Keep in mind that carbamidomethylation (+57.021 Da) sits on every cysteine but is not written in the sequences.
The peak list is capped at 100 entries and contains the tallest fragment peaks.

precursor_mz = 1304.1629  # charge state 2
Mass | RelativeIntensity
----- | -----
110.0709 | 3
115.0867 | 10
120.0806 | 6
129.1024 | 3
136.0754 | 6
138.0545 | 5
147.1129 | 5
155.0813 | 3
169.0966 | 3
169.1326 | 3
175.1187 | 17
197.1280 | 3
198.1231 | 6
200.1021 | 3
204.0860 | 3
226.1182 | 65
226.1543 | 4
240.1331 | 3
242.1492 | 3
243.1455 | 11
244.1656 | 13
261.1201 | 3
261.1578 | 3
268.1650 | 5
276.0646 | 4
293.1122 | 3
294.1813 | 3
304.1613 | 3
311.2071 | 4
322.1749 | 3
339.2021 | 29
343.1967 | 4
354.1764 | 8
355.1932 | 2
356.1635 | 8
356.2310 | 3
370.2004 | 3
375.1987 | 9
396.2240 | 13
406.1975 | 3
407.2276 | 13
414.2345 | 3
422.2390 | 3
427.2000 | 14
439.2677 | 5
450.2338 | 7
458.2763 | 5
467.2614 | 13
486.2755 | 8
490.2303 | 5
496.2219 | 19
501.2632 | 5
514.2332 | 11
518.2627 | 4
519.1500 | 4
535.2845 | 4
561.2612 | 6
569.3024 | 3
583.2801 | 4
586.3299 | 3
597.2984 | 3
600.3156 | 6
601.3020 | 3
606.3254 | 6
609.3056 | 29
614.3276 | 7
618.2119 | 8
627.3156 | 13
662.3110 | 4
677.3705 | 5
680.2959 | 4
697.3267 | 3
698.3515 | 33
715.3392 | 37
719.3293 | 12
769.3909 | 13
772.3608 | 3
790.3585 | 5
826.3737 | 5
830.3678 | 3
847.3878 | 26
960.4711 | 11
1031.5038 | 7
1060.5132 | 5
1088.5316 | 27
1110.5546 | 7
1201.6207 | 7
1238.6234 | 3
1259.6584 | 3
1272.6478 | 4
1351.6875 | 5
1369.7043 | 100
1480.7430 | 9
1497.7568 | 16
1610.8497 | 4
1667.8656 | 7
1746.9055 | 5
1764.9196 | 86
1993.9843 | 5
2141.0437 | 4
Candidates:
#1 GAPQLFNDPGLQPALGALGAGTGEAER - 99%
PTMs: none
Chemical formula: C113H179N33O38
Monoisotopic mass: 2606.3089 Da
Precursor mass error: +0.9 ppm
Explained intensity: 65%
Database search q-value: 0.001
Matched peaks: 120.0806: immonium F | 155.0813: int PG | 169.0966: int AP | 175.1187: y1 | 198.1231: a3 | 226.1182: b3 | 242.1492: int QL | 261.1578: int LF | 268.1650: int PGL | 304.1613: y2 | 339.2021: int PQL | 354.1764: b4 | 375.1987: y3 | 396.2240: int PGLQ | 439.2677: a5 | 450.2338: b5-NH3 | 467.2614: b5 | 490.2303: int LFND | 561.2612: y5 | 586.3299: a6 | 597.2984: b6-NH3 | 600.3156: int PQLFN | 614.3276: b6 | 662.3110: y6 | 715.3392: int PQLFND | 719.3293: y7 | 772.3608: y8-H2O | 790.3585: y8 | 826.3737: b8-NH3 | 830.3678: y9-NH3 | 847.3878: y9 | 960.4711: y10 | 1031.5038: y11 | 1088.5316: y12 | 1110.5546: b11 | 1201.6207: y13 | 1238.6234: b12 | 1272.6478: y14 | 1351.6875: y15-H2O | 1369.7043: y15 | 1480.7430: y16-NH3 | 1497.7568: y16 | 1610.8497: y17 | 1667.8656: y18 | 1746.9055: y19-H2O | 1764.9196: y19 | 1993.9843: y21 | 2141.0437: y22

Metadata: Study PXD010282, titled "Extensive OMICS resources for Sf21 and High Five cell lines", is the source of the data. The study's record names Spodoptera frugiperda and Trichoplusia ni. Experimental condition: strain: Sf21; material: cells; extract: tryptic peptides, high pH reversed-phase prefractionated; method: MaxQuant Andromeda peak list, HCD FTMS. Enzyme: trypsin. Multiply charged fragments may be listed at their singly charged m/z, since the data were charge-deconvoluted.